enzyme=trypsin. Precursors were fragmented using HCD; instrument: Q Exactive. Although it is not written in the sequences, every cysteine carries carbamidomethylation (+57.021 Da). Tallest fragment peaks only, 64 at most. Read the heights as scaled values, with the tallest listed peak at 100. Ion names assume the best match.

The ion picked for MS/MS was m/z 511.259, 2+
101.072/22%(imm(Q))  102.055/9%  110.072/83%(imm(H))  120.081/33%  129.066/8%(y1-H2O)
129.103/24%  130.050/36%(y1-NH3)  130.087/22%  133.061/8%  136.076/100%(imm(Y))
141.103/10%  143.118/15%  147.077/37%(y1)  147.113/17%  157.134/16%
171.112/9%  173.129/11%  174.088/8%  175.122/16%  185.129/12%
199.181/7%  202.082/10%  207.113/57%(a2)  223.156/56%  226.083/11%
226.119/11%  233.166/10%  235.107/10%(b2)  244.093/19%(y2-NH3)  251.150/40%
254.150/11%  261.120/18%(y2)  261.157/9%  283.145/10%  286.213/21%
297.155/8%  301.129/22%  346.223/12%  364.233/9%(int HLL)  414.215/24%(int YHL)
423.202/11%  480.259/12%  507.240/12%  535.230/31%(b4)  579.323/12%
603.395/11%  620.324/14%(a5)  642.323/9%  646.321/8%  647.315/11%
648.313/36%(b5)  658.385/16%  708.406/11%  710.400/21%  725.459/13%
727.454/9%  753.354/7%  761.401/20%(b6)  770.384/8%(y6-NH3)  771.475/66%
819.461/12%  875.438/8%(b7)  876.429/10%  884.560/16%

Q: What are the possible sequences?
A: AYYHLLNQ (98%)

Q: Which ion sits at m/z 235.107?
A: The ion observed at m/z 235.107 is b2. It represents the first 2 residues (AY), charge 1+.